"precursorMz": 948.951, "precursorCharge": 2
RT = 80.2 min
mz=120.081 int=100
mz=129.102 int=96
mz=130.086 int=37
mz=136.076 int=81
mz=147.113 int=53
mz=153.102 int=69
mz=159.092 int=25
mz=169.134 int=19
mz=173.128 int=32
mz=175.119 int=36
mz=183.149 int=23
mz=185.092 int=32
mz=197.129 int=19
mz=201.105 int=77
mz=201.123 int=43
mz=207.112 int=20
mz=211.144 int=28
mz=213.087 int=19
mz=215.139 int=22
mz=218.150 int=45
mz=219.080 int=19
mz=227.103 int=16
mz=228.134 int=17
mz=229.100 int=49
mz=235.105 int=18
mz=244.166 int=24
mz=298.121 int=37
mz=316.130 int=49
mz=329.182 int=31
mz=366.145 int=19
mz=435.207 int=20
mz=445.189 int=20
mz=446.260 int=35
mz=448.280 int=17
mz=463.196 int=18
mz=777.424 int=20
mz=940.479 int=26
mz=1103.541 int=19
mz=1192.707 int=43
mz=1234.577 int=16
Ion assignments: 147.113: y1 +K | 218.150: y2 +A | 446.260: y4 +VE | 777.424: y7 +SMI | 940.479: y8 +Y | 1103.541: y9 +Y | 1234.577: y10 +M | 201.123: b2 +LS | 129.102: y1-H2O | 130.086: y1-NH3 | 329.182: y3-H2O | 173.128: a2 | 298.121: int(SPM-H2O) | 316.130: int(SPM) | 366.145: int(MSF) | 120.081: F immonium | 136.076: Y immonium
Suggested sequence: LSPMSFMYYSMIVEAK
Reliability: 0.99
Elemental formula: C87H133N17O24S3 | Share of listed intensity explained: 53% | Bond coverage: 8 of 15 | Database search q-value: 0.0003 | Protein: Uncharacterized protein (TDE_1425, Q73MT2)

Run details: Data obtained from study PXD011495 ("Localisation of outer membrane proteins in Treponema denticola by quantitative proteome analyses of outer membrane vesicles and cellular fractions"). The sample comes from Treponema denticola ATCC 35405. Sample conditions: strain: ATCC 35405. The protein sample was treated with trypsin for digestion. Mass spectrometer: Q Exactive.